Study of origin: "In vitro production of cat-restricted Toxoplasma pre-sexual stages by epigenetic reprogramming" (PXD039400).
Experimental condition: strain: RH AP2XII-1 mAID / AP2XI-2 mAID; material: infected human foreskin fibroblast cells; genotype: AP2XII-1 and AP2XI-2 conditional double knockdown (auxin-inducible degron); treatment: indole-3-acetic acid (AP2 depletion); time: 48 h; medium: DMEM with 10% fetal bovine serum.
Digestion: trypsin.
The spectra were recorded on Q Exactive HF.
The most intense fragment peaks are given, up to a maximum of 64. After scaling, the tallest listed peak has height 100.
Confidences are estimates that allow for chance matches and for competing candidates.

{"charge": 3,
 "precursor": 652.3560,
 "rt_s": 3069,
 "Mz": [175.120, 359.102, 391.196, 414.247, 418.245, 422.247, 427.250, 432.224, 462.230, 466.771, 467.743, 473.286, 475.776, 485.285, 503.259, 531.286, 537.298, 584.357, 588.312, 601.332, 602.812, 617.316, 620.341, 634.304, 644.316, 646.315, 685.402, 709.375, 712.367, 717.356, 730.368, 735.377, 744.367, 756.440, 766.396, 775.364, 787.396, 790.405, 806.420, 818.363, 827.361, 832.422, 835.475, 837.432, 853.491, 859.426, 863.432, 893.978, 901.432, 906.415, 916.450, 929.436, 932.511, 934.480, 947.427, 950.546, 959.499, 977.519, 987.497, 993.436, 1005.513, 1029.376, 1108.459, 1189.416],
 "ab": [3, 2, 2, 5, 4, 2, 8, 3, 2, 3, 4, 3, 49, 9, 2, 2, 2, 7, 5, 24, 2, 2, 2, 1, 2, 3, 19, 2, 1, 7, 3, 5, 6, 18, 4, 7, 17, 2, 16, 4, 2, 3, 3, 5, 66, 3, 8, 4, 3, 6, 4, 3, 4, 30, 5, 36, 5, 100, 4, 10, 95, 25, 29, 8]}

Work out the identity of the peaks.
175.12 (y(1) +R) | 414.25 (y(4) +PAA) | 485.29 (y(5) +A) | 584.36 (y(6) +V) | 685.40 (y(7) +T) | 756.44 (y(8) +A) | 853.49 (y(9) +P) | 427.25 (y(9)++) | 950.55 (y(10) +P) | 475.78 (y(10)++) | 893.98 (y(19)++) | 806.42 (b(8)) | 934.48 (b(10) +AG) | 467.74 (b(10)++) | 1005.51 (b(11) +A) | 503.26 (b(11)++) | 835.48 (y(9)-H2O) | 418.25 (y(9)-H2O++) | 466.77 (y(10)-H2O++) | 987.50 (b(11)-H2O) | 977.52 (a(11))

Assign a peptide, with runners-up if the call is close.
APPRPTADAGAPPATVAPAAR, probable, 95%

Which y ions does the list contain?
y1, y4, y5, y6, y7, y8, y9, y10 and y19.

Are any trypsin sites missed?
No.

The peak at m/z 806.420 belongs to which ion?
m/z 806.420 corresponds to b(8), i.e. the first 8 residues (APPRPTAD), charge 1+.

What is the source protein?
non-specific serine/threonine protein kinase (BN1205_049920, B9QP11, Toxoplasma gondii), residues 94 to 114.